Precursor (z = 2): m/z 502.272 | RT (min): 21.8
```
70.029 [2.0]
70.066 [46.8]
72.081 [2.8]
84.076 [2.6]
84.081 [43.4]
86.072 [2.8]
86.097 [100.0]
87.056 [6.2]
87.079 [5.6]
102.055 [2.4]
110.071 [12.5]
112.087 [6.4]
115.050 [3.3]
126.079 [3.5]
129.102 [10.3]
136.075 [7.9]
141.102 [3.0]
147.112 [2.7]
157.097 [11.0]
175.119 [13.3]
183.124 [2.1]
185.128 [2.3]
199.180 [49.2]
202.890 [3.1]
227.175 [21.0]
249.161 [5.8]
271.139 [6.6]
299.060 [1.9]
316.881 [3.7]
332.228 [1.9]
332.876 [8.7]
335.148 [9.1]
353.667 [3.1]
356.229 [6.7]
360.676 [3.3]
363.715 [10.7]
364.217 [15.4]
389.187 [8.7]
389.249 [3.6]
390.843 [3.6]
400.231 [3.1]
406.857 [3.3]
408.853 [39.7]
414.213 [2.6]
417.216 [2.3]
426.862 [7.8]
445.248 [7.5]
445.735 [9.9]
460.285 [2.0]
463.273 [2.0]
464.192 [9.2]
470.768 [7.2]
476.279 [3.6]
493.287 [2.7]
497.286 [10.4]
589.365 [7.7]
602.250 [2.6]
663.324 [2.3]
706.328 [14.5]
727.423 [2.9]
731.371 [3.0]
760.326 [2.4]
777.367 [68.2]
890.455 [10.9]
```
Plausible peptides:
  LLAK(gg)EC(cam)R (secure)
Calculated monoisotopic mass: 1002.5280 Da | Bond coverage: 6 of 6 | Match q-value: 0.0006 | Taxon: Mus musculus | Observed mass: 1002.529 Da
Explained peaks: [(86.097, "immonium L/I"), (102.055, "immonium E"), (112.087, "immonium R-NH3"), (175.119, "y1"), (185.128, "int. LA"), (199.180, "a2"), (227.175, "b2"), (335.148, "y2"), (353.667, "y4++"), (389.187, "y5++"), (464.192, "y3"), (706.328, "y4"), (777.367, "y5"), (890.455, "y6")]

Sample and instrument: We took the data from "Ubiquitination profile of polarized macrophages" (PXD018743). organism=Mus musculus. The sample: material: macrophages; treatment: interleukin-4; extract: K-ε-GG ubiquitin remnant peptide enrichment. Digestion: trypsin. Fragmentation by HCD; spectra measured on Q Exactive.